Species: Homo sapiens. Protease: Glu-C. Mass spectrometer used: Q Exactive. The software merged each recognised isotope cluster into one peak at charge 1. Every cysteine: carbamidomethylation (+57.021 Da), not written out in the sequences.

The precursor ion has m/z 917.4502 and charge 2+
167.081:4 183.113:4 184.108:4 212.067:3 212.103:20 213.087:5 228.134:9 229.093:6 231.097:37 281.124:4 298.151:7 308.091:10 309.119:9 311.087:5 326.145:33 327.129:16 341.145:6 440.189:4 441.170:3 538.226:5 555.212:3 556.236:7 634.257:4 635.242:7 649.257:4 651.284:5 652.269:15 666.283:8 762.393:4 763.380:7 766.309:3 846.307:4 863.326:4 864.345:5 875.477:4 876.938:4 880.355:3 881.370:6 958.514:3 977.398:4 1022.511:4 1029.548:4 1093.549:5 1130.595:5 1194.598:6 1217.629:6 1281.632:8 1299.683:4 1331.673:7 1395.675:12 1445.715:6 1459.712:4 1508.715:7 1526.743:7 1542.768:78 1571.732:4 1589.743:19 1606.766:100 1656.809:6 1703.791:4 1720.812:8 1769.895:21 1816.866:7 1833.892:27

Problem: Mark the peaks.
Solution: b2+ = 228.134; y2+ = 308.091; internal NPN = 326.145; internal NPNN = 440.189; y6+ = 762.393; y7+ = 875.477; y8-CH4SO+ = 958.514; y8+ = 1022.511; y9-CH4SO+ = 1029.548; y9+ = 1093.549; y10-CH4SO+ = 1130.595; y10+ = 1194.598; y11-CH4SO+ = 1217.629; y11+ = 1281.632; y12-CH4SO+ = 1331.673; y12+ = 1395.675; y13-CH4SO+ = 1445.715; y14-CH4SO+ = 1542.768; y14-NH3+ = 1589.743; y14+ = 1606.766; y15-CH4SO+ = 1656.809; y15-NH3+ = 1703.791; y15+ = 1720.812; prec+ = 1833.892

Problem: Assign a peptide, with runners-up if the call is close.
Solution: LNPNNSTAM[Oxidation]LRKGICE - 99%